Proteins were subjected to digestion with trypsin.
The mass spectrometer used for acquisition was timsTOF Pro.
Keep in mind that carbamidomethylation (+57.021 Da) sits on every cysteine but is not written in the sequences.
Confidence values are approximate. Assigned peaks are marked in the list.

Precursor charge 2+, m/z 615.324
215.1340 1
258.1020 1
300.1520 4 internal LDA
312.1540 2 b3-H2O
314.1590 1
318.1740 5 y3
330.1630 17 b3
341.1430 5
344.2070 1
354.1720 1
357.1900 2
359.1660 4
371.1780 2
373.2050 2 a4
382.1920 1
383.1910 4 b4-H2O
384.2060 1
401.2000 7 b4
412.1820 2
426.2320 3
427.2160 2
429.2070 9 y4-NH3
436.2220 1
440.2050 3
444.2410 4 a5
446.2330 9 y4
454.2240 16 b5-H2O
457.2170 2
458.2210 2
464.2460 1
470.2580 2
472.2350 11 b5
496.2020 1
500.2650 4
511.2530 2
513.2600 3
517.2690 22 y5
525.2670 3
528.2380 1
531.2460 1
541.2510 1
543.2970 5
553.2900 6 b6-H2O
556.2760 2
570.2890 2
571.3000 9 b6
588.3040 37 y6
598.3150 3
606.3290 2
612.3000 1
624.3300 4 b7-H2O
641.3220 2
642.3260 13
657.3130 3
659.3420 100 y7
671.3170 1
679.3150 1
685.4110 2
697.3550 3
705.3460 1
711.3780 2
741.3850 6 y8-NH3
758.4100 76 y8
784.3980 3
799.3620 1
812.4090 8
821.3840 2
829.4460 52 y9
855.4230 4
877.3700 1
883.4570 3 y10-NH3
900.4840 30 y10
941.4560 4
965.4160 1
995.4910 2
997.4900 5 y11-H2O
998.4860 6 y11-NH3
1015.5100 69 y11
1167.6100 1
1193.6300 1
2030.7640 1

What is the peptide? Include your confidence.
{"TLDAAVAAAQNGK": 0.99}